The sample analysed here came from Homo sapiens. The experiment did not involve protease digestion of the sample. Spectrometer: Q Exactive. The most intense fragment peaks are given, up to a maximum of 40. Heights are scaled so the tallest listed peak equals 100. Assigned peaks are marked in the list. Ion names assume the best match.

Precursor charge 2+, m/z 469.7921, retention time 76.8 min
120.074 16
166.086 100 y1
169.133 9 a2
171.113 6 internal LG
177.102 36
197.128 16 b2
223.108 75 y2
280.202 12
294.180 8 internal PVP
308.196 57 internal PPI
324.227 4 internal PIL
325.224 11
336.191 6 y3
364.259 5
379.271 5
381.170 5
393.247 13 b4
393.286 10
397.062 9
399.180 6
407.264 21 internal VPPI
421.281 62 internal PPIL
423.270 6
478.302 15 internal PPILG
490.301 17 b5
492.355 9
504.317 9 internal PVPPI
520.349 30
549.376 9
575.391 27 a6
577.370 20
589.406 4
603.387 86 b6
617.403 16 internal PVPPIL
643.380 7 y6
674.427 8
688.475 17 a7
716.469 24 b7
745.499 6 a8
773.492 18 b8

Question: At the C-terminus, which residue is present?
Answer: That is phenylalanine (F).

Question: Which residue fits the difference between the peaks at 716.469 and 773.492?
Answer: They sit 57.023 apart, and that matches glycine (G) (residue mass 57.021).

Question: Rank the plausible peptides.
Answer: VPVPPILGF (99%)

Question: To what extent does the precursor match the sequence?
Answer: Referenced to the computed m/z of 469.7891, the error is +6.3 ppm.